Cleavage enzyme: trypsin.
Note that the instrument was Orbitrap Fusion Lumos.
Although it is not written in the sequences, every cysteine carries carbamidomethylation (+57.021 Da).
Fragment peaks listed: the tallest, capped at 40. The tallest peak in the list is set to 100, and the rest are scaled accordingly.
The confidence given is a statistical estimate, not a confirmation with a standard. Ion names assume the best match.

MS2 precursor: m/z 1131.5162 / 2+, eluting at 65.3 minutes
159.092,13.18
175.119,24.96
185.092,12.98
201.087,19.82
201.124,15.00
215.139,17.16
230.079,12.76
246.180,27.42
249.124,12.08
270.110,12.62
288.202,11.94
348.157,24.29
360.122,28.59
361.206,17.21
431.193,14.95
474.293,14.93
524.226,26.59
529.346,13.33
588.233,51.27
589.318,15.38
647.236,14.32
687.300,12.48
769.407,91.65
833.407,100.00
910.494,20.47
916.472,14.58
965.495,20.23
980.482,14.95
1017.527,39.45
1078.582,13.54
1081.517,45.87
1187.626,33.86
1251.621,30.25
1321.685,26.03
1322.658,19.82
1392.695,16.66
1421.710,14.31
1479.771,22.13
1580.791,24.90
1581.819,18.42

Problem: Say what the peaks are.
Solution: 246.180 is y2 +VK, 361.206 is y3 +D, 474.293 is y4 +L, 589.318 is y5 +D, 833.407 is y7 +PM(ox), 980.482 is y8 +F, 1081.517 is y9 +T, 1251.621 is y11 +GI, 201.087 is b2 +EA, 348.157 is b3 +F, 769.407 is y7-CH4SO, 916.472 is y8-CH4SO, 1017.527 is y9-CH4SO, 1187.626 is y11-CH4SO, 431.193 is b4-H2O, 360.122 is int. PM(ox)D, 588.233 is int. PM(ox)DLD, 687.300 is int. PM(ox)DLDV

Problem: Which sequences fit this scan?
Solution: EAFTDADNFGITFPM(ox)DLDVK, probability 99%

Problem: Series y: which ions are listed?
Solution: y2, y3, y4, y5, y7, y8, y9 and y11.

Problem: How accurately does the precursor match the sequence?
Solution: The calculated value is m/z 1131.5172, and the resulting error is -0.9 ppm.

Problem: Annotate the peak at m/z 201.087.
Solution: m/z 201.087 is labelled b2, which refers to the first 2 residues (EA), charge 1+.

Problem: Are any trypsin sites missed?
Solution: None were missed.